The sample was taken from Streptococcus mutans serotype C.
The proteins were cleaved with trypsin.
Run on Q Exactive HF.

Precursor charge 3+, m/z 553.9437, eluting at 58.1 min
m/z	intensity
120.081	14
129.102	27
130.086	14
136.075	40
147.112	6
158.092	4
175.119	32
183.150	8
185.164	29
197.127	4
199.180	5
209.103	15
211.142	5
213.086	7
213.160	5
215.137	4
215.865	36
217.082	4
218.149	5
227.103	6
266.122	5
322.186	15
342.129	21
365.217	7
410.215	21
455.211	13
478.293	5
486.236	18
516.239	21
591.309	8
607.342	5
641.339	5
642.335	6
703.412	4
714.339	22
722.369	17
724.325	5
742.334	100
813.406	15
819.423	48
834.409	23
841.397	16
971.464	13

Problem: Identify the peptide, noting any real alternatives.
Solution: ERETPEVPDELFAK
Confidence in the match: 99%

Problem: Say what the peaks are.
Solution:
mz,ion
147.112,y1
218.149,y2
365.217,y3
607.342,y5
722.369,y6
819.423,y7
410.215,y7^2+
516.239,b4
742.334,b6
841.397,b7
129.102,y1-H2O
130.086,y1-NH3
724.325,b6-H2O
714.339,a6
813.406,a7
197.127,internal VP
213.086,internal PD
227.103,internal PE
342.129,internal PDE
455.211,internal PDEL
120.081,imm(F)

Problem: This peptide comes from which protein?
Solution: Acetyl-coenzyme A carboxylase carboxyl transferase subunit beta (accD, A0AAX1K383), residues 24 to 37.

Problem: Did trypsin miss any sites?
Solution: 1 left uncut: after R2.

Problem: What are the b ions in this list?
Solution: b4, b6 and b7.